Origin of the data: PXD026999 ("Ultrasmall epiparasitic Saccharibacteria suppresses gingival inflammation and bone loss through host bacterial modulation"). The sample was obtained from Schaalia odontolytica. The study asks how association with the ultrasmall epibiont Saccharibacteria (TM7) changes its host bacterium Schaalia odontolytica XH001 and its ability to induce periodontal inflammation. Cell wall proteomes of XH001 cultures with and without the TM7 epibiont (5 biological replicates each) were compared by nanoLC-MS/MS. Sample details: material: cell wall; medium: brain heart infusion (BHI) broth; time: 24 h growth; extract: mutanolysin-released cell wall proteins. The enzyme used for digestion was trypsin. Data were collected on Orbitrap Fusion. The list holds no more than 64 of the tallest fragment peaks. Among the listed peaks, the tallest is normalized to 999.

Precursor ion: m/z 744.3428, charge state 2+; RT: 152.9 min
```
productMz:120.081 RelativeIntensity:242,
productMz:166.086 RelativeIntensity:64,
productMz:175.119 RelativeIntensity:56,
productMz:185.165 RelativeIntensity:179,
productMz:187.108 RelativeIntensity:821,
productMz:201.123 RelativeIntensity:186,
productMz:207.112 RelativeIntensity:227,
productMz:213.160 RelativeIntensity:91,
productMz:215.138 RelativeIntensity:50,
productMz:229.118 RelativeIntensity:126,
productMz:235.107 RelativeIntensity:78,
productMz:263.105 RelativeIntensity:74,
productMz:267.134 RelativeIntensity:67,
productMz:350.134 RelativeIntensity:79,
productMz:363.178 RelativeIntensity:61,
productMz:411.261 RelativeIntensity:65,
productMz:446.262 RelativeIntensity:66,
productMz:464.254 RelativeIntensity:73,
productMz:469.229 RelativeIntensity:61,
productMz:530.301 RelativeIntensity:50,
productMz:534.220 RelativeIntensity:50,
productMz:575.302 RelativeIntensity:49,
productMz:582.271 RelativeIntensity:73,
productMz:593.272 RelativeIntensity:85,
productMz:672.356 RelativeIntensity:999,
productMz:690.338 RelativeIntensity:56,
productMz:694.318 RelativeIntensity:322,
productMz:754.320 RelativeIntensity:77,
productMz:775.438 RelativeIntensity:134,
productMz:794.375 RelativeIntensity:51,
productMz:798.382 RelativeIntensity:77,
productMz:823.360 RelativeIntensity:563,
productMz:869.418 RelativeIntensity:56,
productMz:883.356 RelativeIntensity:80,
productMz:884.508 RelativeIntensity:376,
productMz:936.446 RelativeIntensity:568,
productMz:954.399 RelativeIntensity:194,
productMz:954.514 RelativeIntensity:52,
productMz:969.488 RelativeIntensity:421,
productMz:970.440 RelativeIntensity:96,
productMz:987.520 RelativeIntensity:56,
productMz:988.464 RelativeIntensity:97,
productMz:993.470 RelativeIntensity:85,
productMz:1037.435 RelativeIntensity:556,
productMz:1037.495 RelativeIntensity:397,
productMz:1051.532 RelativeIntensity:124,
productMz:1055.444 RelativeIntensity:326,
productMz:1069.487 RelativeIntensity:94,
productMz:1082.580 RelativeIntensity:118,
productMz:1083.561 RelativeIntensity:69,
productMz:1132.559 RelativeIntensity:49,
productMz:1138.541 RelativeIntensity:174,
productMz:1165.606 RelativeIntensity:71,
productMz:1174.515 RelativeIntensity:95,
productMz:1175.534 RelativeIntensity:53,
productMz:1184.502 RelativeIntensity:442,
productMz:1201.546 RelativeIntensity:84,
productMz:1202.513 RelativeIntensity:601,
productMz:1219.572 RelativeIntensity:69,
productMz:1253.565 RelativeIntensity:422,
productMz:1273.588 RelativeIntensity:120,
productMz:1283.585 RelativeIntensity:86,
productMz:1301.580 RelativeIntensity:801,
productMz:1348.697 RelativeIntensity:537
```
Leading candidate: SFDTTLETTEGMR
Confidence: strong, 90%
Mods: none
Calculated mass: 1486.6610 Da
Explained intensity: 26%
Cleavages seen: 9 of 12
Precursor neutral mass: 1486.671 Da
Cleavage: one end was not made by the enzyme
Order not shown by the fragments: S1-F2, T9-E10, G11-M12
What each peak is: 936.446: y(8); 823.360: y(7); 1253.565: y(11); 1037.495: y(9); 694.318: y(6); 120.081: imm. F; 207.112: a(2); 1138.541: y(10); 593.272: y(5); 350.134: b(3); 235.107: b(2); 363.178: y(3); 175.119: y(1); 534.220: b(5)-H2O